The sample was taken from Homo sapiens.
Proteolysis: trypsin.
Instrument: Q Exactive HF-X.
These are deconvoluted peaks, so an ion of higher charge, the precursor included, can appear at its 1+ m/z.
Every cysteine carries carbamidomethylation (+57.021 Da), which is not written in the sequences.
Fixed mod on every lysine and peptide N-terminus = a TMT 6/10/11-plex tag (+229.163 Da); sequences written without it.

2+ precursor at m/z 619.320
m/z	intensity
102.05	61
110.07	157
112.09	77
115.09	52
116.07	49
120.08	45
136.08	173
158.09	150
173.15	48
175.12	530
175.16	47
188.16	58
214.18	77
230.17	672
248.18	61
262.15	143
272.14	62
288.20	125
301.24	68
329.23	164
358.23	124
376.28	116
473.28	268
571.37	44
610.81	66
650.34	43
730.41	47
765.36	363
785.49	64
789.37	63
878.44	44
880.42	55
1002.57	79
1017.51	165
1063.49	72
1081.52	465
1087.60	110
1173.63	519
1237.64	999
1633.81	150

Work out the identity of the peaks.
102.05: immonium E, 112.09: immonium R-NH3, 136.08: immonium Y, 158.09: y1-NH3, 175.12: y1, 230.17: cleaved tag, 272.14: y2-NH3, 358.23: b1, 473.28: y4, 610.81: p-NH3++, 650.34: b3, 765.36: b4, 878.44: b5, 880.42: y7, 1237.64: p

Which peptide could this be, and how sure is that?
QYEDIANR [secure, 99%]